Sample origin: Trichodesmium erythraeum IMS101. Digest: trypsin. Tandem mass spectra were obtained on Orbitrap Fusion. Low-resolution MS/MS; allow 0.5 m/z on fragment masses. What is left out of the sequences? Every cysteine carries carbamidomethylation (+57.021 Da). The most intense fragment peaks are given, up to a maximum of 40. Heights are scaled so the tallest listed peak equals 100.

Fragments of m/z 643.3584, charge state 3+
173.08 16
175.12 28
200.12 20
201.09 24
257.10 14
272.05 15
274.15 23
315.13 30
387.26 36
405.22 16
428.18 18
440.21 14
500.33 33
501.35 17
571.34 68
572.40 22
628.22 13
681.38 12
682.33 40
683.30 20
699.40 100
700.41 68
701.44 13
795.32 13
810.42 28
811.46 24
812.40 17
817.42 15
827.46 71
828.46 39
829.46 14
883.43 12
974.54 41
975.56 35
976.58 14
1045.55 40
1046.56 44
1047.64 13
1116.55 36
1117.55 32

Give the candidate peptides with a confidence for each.
AENIEAAIAAFQQALLVR (confidence 99%)

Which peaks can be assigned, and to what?
a(2): 173.08
y(1): 175.12
b(2): 201.09
y(2)-NH3: 257.10
y(2): 274.15
b(3): 315.13
y(3): 387.26
b(4): 428.18
y(4): 500.33
y(5): 571.34
y(5) iso1: 572.40
b(6): 628.22
y(6)-H2O or b(7)-H2O: 681.38
y(6): 699.40
b(8)-NH3: 795.32
y(7)-NH3: 810.42
y(7): 827.46
y(7) iso1: 828.46
b(9): 883.43
y(8): 974.54
y(9): 1045.55
y(10): 1116.55

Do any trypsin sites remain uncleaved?
No, none.

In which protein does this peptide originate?
TPR repeat (Tery_1546, Q115J8), residues 705 to 722 (other genes whose proteins hold it: 3).

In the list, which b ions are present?
b2, b3, b4, b6 and b9.